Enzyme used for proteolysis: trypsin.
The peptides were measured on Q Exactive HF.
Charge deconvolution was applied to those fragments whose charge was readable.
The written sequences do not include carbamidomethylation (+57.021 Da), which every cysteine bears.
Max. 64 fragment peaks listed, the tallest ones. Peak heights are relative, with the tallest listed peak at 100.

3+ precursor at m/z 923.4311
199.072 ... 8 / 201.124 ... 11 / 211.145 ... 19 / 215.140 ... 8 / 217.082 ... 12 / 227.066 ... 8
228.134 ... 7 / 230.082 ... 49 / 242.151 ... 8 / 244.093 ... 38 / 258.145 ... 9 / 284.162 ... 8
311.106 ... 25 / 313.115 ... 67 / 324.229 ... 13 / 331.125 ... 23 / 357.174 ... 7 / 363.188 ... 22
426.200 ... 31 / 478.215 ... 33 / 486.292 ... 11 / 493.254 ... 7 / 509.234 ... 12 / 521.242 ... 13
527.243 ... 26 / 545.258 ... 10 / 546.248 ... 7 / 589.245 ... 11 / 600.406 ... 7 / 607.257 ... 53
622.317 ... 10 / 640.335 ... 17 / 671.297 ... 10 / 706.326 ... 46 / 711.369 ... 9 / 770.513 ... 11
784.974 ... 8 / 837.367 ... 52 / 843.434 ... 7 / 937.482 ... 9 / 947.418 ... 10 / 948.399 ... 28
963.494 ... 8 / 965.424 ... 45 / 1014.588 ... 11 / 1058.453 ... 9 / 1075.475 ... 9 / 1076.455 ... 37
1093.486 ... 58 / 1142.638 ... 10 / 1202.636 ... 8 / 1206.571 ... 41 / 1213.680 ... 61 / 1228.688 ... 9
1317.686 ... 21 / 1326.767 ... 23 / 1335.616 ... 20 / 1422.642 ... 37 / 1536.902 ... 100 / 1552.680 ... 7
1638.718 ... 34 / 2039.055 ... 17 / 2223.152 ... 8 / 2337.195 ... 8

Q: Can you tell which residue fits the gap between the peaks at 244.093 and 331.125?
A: The residue matching the gap of 87.032 is serine (S), residue mass 87.032.

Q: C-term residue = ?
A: It is lysine (K).

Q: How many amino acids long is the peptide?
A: It has 26 residues.

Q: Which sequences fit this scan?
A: DQSITIASGSGLSESEIQQMVEDSEK
Estimated confidence: high, 99%

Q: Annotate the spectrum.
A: 199.07 int(SE-H2O), 201.12 int(SI), 215.14 int(IT), 217.08 int(SE), 227.07 b2-NH3, 242.15 int(IQ), 244.09 b2, 258.15 y2-H2O, 313.12 b3-H2O, 331.13 b3, 363.19 y3, 426.20 b4-H2O, 478.22 y4, 527.24 b5-H2O, 545.26 b5, 589.25 y5-H2O, 607.26 y5, 640.34 b6-H2O, 706.33 y6, 711.37 b7-H2O, 837.37 y7, 947.42 y8-H2O, 948.40 y8-NH3, 965.42 y8, 1075.48 y9-H2O, 1076.46 y9-NH3, 1093.49 y9, 1206.57 y10, 1335.62 y11, 1422.64 y12, 1638.72 y14

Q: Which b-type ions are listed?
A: b2, b3 and b5.